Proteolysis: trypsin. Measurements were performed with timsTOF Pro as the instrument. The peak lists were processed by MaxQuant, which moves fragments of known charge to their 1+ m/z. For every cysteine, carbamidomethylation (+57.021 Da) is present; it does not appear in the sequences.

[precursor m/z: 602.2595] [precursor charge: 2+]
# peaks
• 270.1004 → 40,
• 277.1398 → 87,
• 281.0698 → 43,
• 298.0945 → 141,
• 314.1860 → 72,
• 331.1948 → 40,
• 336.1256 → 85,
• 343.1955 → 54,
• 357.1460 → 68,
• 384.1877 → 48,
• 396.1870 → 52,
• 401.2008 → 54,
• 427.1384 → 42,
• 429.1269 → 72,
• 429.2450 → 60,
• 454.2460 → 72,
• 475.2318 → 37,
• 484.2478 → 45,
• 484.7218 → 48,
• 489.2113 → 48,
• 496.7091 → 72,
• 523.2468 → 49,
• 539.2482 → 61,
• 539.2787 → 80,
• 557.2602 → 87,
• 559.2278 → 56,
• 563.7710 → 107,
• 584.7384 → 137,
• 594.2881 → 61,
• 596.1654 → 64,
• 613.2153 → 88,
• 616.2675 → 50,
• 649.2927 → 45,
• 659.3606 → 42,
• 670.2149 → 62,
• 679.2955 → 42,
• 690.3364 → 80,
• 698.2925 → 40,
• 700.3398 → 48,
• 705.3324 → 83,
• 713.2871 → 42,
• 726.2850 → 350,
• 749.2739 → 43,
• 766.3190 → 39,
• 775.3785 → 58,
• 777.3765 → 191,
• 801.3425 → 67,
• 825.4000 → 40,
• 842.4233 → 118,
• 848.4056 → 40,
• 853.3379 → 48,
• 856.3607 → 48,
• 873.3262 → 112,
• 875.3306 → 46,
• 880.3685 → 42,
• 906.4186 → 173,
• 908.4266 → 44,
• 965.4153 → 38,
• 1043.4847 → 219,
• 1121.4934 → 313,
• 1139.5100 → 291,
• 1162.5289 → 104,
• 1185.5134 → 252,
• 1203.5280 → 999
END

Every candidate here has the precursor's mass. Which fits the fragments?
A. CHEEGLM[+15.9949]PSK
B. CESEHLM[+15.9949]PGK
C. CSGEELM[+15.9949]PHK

Candidate A.

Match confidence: confident, 99%
What each peak is: 270.1004 [a2], 298.0945 [b2], 331.1948 [y3], 427.1384 [b3], 613.2153 [b5], 698.2925 [a6], 726.2850 [b6], 777.3765 [y7], 842.4233 [y8-CH4SO], 873.3262 [b7], 906.4186 [y8], 1043.4847 [y9]